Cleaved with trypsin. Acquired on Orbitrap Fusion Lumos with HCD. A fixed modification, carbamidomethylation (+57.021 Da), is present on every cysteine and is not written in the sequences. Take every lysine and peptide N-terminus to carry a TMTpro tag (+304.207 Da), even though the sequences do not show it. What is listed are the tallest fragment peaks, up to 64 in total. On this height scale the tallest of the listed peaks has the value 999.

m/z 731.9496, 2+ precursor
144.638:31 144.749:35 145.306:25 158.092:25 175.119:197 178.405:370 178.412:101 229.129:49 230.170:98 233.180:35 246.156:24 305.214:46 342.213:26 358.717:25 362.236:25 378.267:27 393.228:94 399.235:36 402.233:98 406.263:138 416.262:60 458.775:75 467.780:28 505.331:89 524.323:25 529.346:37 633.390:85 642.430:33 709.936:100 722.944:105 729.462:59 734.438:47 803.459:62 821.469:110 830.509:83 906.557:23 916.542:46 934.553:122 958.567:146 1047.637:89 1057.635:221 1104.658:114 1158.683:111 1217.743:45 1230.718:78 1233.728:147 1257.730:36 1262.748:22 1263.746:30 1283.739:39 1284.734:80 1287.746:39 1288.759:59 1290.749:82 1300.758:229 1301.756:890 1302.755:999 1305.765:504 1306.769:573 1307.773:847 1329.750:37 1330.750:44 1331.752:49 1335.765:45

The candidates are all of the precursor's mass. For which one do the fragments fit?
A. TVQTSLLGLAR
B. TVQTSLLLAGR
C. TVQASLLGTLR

A, that is, TVQTSLLGLAR.

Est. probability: 99%
Peak assignments: {"158.092": "y1-NH3", "175.119": "y1", "229.129": "y2-NH3", "246.156": "y2", "305.214": "intact tag", "342.213": "y3-NH3", "378.267": "a1", "399.235": "y4-NH3", "406.263": "b1", "416.262": "y4", "505.331": "b2", "529.346": "y5", "633.390": "b3", "642.430": "y6", "722.944": "precursor-H2O++", "729.462": "y7", "734.438": "b4", "803.459": "b5-H2O", "821.469": "b5", "830.509": "y8", "906.557": "a6", "916.542": "b6-H2O", "934.553": "b6", "958.567": "y9", "1047.637": "b7", "1057.635": "y10", "1104.658": "b8", "1217.743": "b9"}